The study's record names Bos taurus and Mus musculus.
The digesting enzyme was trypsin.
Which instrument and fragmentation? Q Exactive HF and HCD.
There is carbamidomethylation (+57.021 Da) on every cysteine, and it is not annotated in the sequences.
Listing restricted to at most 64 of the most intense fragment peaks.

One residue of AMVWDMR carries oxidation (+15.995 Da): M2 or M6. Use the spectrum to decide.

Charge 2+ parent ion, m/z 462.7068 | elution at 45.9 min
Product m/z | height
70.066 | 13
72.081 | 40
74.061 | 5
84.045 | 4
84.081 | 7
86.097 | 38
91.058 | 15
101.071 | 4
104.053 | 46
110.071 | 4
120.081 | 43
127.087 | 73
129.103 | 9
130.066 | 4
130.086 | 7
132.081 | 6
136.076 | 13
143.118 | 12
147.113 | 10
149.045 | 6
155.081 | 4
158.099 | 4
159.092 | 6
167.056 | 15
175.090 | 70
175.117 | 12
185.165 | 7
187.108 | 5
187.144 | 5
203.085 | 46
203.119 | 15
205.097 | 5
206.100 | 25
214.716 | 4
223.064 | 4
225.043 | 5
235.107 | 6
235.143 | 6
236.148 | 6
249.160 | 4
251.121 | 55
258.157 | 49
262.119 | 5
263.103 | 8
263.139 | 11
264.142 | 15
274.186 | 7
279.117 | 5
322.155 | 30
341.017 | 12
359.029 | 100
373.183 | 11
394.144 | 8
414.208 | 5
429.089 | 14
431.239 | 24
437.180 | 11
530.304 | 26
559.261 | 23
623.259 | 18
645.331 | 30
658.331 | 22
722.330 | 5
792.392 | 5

The site of modification is M6; the peptide is AMVWDM[Oxidation]R. Checked against b2+ at 203.085, y2+ at 322.155 and y4+ at 623.259: M6 fits, no fit for M2.

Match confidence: 99%
Fragment ions: imm(V) (72.081), imm(M) (104.053), imm(W) (159.092), a2+ (175.090), y1+ (175.117), b2+ (203.085), y2-CH4SO+ (258.157), y2+ (322.155), y3-CH4SO+ (373.183), y3+ (437.180), y4-CH4SO+ (559.261), y4+ (623.259), y5-CH4SO+ (658.331), y5+ (722.330)